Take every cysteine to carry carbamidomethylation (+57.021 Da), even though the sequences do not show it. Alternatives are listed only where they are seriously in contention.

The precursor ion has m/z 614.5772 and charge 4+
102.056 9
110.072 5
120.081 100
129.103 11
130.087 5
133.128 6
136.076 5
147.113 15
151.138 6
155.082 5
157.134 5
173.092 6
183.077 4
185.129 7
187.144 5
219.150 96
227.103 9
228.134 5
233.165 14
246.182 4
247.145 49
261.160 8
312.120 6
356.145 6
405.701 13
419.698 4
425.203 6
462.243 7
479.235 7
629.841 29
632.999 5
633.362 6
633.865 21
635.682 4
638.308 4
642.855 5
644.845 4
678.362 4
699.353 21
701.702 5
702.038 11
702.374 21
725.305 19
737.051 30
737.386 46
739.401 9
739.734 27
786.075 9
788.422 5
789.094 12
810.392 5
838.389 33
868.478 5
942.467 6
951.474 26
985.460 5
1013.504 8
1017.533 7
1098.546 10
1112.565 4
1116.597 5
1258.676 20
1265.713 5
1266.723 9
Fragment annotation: y1 147.113, y2 246.182, y11 1258.676, y11++ 629.841, y15++ 868.478, y18+++ 699.353, y19+++ 737.051, y20+++ 786.075, b2 247.145, y1-H2O 129.103, y1-NH3 130.087, a2 219.150, internal LA-CO 157.134, internal LA 185.129, internal PE 227.103, internal NL 228.134, internal FL-CO 233.165, internal FL 261.160, internal PEQ[Deamidated] 356.145, imm(E) 102.056, imm(H) 110.072, imm(F) 120.081, y19+++ 13C 737.386
Likeliest peptide: VFLAECHNLLPEQ[Deamidated]DKMLVAVK, probability 0.90
Modified residues: deamidation on Q13

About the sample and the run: The sample was prepared from Homo sapiens. Cleaved with trypsin. MS/MS fragmentation: HCD.